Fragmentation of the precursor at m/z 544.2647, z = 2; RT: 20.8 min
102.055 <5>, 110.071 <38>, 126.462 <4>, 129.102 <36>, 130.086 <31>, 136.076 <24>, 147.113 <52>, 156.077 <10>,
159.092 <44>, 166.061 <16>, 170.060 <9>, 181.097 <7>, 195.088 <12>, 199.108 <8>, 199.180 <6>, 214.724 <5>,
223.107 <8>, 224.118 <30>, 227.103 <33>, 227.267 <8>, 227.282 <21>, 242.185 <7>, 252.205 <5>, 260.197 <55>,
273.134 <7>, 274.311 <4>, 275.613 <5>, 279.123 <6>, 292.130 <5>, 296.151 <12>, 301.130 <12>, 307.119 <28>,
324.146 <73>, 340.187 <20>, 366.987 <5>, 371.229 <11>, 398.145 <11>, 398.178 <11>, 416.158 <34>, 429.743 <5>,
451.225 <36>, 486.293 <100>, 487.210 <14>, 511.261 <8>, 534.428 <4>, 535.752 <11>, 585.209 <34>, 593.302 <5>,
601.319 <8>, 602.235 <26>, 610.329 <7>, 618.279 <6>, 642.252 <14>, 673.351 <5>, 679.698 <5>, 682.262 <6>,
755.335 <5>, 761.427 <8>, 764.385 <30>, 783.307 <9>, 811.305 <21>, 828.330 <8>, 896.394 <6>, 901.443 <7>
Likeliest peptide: WHYDPELK, high
PTMs: none
Molecular formula: C52H70N12O14
Precursor mass error: +1.3 ppm
Explained intensity: 67%
Observed mass: 1086.515 Da
Peak annotations:
ion	m/z
immonium E	102.055
immonium H	110.071
y1-H2O	129.102
y1-NH3	130.086
immonium Y	136.076
y1	147.113
immonium W	159.092
int(PE-CO)	199.108
int(PE)	227.103
y2-H2O	242.185
y2	260.197
int(HY-CO)	273.134
a2	296.151
int(HY)	301.130
b2	324.146
int(PEL)	340.187
y3-H2O	371.229
int(HYD)	416.158
y7++	451.225
y4	486.293
b3	487.210
p-NH3++	535.752
y5	601.319
b4	602.235
y6	764.385
b6	828.330
y7	901.443

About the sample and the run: Peptides were generated by digestion with trypsin. The spectra were recorded with HCD fragmentation.